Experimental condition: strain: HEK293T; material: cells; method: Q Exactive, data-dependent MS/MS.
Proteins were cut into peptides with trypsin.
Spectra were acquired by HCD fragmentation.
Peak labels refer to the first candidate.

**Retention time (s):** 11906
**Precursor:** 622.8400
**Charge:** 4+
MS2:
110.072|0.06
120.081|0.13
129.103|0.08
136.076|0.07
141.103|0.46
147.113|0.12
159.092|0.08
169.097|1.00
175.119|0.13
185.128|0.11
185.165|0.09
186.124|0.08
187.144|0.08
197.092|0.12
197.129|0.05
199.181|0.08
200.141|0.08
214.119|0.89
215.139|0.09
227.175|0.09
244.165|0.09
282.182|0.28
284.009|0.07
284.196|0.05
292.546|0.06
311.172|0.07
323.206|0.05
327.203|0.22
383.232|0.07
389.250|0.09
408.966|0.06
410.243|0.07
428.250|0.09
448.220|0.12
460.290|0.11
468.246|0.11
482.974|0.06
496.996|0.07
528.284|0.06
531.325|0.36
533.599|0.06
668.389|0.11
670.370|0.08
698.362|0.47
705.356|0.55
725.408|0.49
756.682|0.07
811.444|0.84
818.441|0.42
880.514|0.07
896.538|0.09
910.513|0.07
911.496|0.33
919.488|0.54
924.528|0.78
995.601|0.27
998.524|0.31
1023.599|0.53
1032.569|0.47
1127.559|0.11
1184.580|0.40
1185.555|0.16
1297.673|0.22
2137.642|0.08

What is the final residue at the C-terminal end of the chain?
R (arginine).

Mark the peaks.
m/z 110.072: immonium H
m/z 141.103: PA-28 internal
m/z 159.092: immonium W
m/z 169.097: PA internal
m/z 175.119: y1
m/z 185.128: AL internal
m/z 186.124: y3-18(2+)
m/z 187.144: TI-28 internal
m/z 197.129: VP internal
m/z 199.181: LL-28 internal
m/z 215.139: TI internal
m/z 227.175: LL internal
m/z 282.182: PAL internal
m/z 389.250: y3
m/z 460.290: y4
m/z 468.246: PALGE internal
m/z 531.325: y5
m/z 668.389: y6
m/z 670.370: a6
m/z 698.362: b6
m/z 725.408: y7
m/z 811.444: b7
m/z 896.538: a8
m/z 911.496: y8
m/z 924.528: b8
m/z 995.601: a9
m/z 998.524: y9
m/z 1023.599: b9
m/z 1127.559: y10
m/z 1184.580: y11
m/z 1297.673: y12

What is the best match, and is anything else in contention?
IDRNQALLVPALGESWGHAATIR
Chance of being right: 99%

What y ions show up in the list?
y1, y3, y4, y5, y6, y7, y8, y9, y10, y11 and y12.